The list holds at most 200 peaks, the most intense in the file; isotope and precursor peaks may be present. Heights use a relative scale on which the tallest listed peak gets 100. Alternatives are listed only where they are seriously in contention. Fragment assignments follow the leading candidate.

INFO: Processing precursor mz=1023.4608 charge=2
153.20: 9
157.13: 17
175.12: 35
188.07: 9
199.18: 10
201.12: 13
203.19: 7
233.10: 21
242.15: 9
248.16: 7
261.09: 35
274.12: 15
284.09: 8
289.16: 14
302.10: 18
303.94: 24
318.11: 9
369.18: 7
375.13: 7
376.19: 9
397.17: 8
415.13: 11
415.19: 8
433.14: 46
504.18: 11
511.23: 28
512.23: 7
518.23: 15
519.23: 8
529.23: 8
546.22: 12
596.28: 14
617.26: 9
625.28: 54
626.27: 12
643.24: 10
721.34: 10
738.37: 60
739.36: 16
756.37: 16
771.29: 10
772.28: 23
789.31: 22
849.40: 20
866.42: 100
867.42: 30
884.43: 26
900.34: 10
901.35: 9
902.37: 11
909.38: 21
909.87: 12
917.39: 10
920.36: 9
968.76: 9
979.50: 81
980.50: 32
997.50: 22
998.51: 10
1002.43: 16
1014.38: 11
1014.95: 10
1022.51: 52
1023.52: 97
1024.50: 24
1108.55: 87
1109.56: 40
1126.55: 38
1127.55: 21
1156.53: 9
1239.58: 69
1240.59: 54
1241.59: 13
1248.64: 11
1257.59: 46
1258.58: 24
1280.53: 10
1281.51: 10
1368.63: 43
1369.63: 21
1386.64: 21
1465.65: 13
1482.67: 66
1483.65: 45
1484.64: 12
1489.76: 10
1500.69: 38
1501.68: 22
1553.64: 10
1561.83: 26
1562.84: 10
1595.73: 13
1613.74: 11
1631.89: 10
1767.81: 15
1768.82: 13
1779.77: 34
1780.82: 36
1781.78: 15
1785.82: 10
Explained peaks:
| m/z | ion |
|---|---|
| 866.42 | y7-H2O |
| 1108.55 | y9-H2O |
| 979.50 | y8-H2O |
| 1239.58 | y10-H2O |
| 1482.67 | y12-H2O |
| 738.37 | y6-H2O |
| 625.28 | y5-H2O |
| 1240.59 | y10-H2O iso1 |
| 1257.59 | y10 |
| 433.14 | b4 |
| 1483.65 | y12-NH3 |
| 1368.63 | y11-H2O |
| 1109.56 | y9-H2O iso1 |
| 1126.55 | y9 |
| 1500.69 | y12 |
| 261.09 | b2 |
| 175.12 | y1 |
| 980.50 | y8-H2O iso1 |
| 867.42 | y7-H2O iso1 |
| 511.23 | y4-H2O |
| 884.43 | y7 |
| 772.28 | b7-NH3 |
| 1501.68 | y12 iso1 |
| 997.50 | y8 |
| 789.31 | b7 |
| 1127.55 | y9 iso1 |
| 233.10 | a2 |
| 1386.64 | y11 |
| 1369.63 | y11-H2O iso1 |
| 302.10 | int EGD |
| 756.37 | y6 |
| 1767.81 | y15-H2O |
| 518.23 | a5 |
| 289.16 | y2 |
| 1241.59 | y10-H2O iso2 |
| 1768.82 | y15-H2O iso1 |
| 546.22 | b5 |
| 504.18 | int NEME |
| 415.13 | b4-H2O |
| 771.29 | b7-H2O |
| 1785.82 | y15 |
| 643.24 | b6-NH3 |
| 998.51 | y8 iso1 |
| 1014.95 | p-NH3++ |
| 242.15 | int IQ |
| 920.36 | b8 |
| 376.19 | y3 |
| 318.11 | b3 |
| 284.09 | int EGD-H2O |
| 519.23 | a5 iso1 |
| 512.23 | y4-NH3 |
ID: MEGDLNEMEIQLNH(+15.99)SNR [90%]
Mods: oxidation on H14
Calculated mass: 2044.8942 Da
Share of listed intensity explained: 65%
Neutral mass: 2044.907 Da
Residues the ladder does not order: M1-E2, L12-H14

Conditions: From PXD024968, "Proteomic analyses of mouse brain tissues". In terms of species, the sample is from Mus musculus. Proteolysis: trypsin. The spectra come from Q Exactive HF, and fragmentation was by HCD.